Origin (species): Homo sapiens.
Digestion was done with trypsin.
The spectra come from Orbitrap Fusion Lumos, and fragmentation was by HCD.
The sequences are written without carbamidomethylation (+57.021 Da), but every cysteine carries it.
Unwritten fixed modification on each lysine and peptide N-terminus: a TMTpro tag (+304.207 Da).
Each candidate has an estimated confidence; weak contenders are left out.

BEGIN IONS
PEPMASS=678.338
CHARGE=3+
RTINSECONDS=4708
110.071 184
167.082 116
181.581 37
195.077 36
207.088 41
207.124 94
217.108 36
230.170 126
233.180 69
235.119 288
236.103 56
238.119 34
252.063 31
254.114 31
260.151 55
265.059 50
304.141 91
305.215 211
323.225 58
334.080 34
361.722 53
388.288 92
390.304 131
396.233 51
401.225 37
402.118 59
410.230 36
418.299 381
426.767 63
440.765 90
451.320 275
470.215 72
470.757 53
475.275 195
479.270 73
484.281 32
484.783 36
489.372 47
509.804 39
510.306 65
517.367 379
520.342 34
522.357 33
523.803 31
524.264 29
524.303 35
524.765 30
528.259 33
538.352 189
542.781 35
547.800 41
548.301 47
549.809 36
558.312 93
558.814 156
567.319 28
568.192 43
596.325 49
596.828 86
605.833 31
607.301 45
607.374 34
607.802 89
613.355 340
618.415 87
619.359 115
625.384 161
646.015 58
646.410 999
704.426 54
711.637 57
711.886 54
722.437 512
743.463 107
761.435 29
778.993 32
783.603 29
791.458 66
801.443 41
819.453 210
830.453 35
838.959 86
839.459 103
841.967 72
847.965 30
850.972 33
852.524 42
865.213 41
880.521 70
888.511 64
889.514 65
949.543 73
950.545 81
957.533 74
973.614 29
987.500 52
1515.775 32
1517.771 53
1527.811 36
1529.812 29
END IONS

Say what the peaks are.
451.320 is y1; 538.352 is y2; 625.384 is y3; 722.437 is y4; 361.722 is y4^2; 418.299 is b1; 517.367 is b2; 646.410 is b3; 743.463 is b4; 880.521 is b5; 440.765 is b5^2; 524.264 is b6^2; 520.342 is y2-H2O; 607.374 is y3-H2O; 704.426 is y4-H2O; 791.458 is y5-H3PO4; 396.233 is y5-H3PO4^2; 888.511 is y6-H3PO4; 528.259 is y7-H3PO4^2; 949.543 is b6-H3PO4; 475.275 is b6-H3PO4^2; 523.803 is b7-H3PO4^2; 607.301 is b8-H3PO4^2; 390.304 is a1; 489.372 is a2; 618.415 is a3; 852.524 is a5; 207.124 is internal-PH-CO; 235.119 is internal-PH; 265.059 is internal-S(+79.97)P; 402.118 is internal-PHS(+79.97); 110.071 is immonium H; 305.215 is tag ion; 524.303 is b7-H3PO4^2 M+1; 524.765 is b6^2 M+1; 889.514 is y6-H3PO4 M+1; 950.545 is b6-H3PO4 M+1

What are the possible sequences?
  LVEPHS(+79.97)PS(+79.97)PSSK | 99%

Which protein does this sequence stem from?
Zinc finger protein 609 (ZNF609, O15014), residues 571 to 582.

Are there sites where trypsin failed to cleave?
No.

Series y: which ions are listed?
y1, y2, y3 and y4.